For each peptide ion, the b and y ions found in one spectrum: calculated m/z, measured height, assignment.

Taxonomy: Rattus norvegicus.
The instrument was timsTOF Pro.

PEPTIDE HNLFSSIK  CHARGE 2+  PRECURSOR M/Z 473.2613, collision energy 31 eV
mz:252.109, height:99, annotation:b2
mz:260.197, height:91, annotation:y2
mz:365.193, height:69, annotation:b3
mz:512.262, height:84, annotation:b4
mz:599.294, height:94, annotation:b5
mz:686.326, height:59, annotation:b6
mz:694.413, height:80, annotation:y6
mz:799.410, height:64, annotation:b7
mz:808.456, height:100, annotation:y7

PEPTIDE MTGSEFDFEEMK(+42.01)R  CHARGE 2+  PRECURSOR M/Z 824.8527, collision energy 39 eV
mz:233.095, height:57, annotation:b2
mz:290.117, height:67, annotation:b3
mz:345.224, height:30, annotation:y2
mz:377.149, height:49, annotation:b4
mz:476.265, height:54, annotation:y3
mz:506.192, height:57, annotation:b5
mz:605.308, height:100, annotation:y4
mz:653.260, height:38, annotation:b6
mz:734.350, height:69, annotation:y5
mz:768.287, height:66, annotation:b7
mz:881.419, height:81, annotation:y6
mz:915.355, height:31, annotation:b8
mz:996.445, height:71, annotation:y7
mz:1044.398, height:39, annotation:b9
mz:1143.514, height:50, annotation:y8
mz:1173.440, height:24, annotation:b10
mz:1272.557, height:32, annotation:y9
mz:1359.589, height:29, annotation:y10
mz:1416.610, height:35, annotation:y11

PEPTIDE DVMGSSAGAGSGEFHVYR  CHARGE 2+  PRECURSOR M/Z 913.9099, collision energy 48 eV
mz:215.103, height:100, annotation:b2
mz:338.182, height:60, annotation:y2
mz:346.143, height:31, annotation:b3
mz:403.165, height:54, annotation:b4
mz:437.251, height:46, annotation:y3
mz:490.197, height:43, annotation:b5
mz:574.310, height:37, annotation:y4
mz:577.229, height:59, annotation:b6
mz:648.266, height:92, annotation:b7
mz:705.287, height:50, annotation:b8
mz:721.378, height:37, annotation:y5
mz:776.324, height:68, annotation:b9
mz:833.346, height:40, annotation:b10
mz:907.442, height:40, annotation:y7
mz:920.378, height:39, annotation:b11
mz:977.399, height:8, annotation:b12
mz:994.474, height:38, annotation:y8
mz:1051.496, height:41, annotation:y9
mz:1106.442, height:60, annotation:b13
mz:1122.533, height:54, annotation:y10
mz:1179.554, height:8, annotation:y11
mz:1250.591, height:37, annotation:y12
mz:1337.623, height:34, annotation:y13

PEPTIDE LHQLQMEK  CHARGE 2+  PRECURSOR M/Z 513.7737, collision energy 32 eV
mz:251.150, height:63, annotation:b2
mz:276.155, height:33, annotation:y2
mz:379.209, height:100, annotation:b3
mz:407.196, height:32, annotation:y3
mz:492.293, height:20, annotation:b4
mz:535.254, height:31, annotation:y4
mz:620.352, height:18, annotation:b5
mz:648.339, height:57, annotation:y5
mz:751.392, height:24, annotation:b6
mz:776.397, height:31, annotation:y6
mz:880.435, height:25, annotation:b7
mz:913.456, height:15, annotation:y7

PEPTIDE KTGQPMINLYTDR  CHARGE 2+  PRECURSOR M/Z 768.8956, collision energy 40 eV
mz:391.194, height:92, annotation:y3
mz:415.230, height:66, annotation:b4
mz:643.323, height:100, annotation:b6
mz:756.407, height:58, annotation:b7
mz:781.384, height:34, annotation:y6
mz:894.468, height:73, annotation:y7
mz:983.534, height:30, annotation:b9
mz:1025.508, height:53, annotation:y8
mz:1122.561, height:55, annotation:y9
mz:1250.620, height:45, annotation:y10
mz:1307.641, height:52, annotation:y11

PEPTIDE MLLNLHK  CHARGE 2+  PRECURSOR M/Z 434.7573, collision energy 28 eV
mz:284.172, height:33, annotation:y2
mz:397.256, height:33, annotation:y3
mz:511.299, height:14, annotation:y4
mz:585.343, height:14, annotation:b5
mz:624.383, height:100, annotation:y5
mz:737.467, height:45, annotation:y6

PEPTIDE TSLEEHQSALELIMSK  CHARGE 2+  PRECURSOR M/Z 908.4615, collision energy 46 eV
mz:365.185, height:53, annotation:y3
mz:478.269, height:100, annotation:y4
mz:560.256, height:94, annotation:b5
mz:591.353, height:55, annotation:y5
mz:697.315, height:52, annotation:b6
mz:720.396, height:47, annotation:y6
mz:825.374, height:57, annotation:b7
mz:912.406, height:77, annotation:b8
mz:983.443, height:95, annotation:b9
mz:991.549, height:86, annotation:y9
mz:1096.527, height:61, annotation:b10
mz:1119.608, height:62, annotation:y10